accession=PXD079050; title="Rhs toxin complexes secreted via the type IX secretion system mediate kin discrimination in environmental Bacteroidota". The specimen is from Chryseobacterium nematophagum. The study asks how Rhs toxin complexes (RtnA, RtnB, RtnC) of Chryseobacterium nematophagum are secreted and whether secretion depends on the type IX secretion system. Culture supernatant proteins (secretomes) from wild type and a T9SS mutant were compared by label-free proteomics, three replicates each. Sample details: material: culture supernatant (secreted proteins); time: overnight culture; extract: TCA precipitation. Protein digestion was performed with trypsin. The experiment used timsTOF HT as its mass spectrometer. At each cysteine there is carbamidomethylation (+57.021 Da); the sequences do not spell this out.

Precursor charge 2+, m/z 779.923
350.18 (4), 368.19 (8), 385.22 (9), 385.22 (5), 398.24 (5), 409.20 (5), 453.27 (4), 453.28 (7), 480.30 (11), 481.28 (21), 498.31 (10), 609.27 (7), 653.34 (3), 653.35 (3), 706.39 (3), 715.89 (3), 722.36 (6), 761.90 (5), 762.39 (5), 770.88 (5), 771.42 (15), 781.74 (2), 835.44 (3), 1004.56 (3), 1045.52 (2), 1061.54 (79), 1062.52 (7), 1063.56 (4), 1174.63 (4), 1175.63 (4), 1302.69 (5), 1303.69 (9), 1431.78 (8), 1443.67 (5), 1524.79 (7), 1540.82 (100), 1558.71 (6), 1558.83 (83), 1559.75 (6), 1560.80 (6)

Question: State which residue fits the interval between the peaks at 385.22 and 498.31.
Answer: The two peaks differ by 113.09; this matches leucine or isoleucine (L/I), residue mass 113.08.

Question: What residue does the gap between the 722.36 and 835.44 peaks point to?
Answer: gap=113.08; residue=leucine or isoleucine (L/I); residue mass=113.08

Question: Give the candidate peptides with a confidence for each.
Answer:
  QKQIPEILAEMMK	99%

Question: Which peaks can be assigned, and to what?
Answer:
368.19,b3-NH3
385.22,b3
409.20,y3
453.27,IPEI internal
480.30,b4-H2O
481.28,b4-NH3
498.31,b4
609.27,y5
653.35,PEILAE internal
706.39,b6-H2O
715.89,y12++
722.36,y6
835.44,y7
1004.56,b9-NH3
1061.54,y9
1174.63,y10
1175.63,y10 M+1
1302.69,y11
1558.83,parent

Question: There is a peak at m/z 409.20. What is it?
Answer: Assignment for m/z 409.20: y3, i.e. the last 3 residues (MMK), charge 1+.

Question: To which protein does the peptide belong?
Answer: DUF4136 domain-containing protein (D1632_07305, A0A3M7L9H9), residues 155 to 167; it is shared, with other genes numbering 1.

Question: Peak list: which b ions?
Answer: b3 and b4.

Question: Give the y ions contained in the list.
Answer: y3, y5, y6, y7, y9, y10, y11 and y12.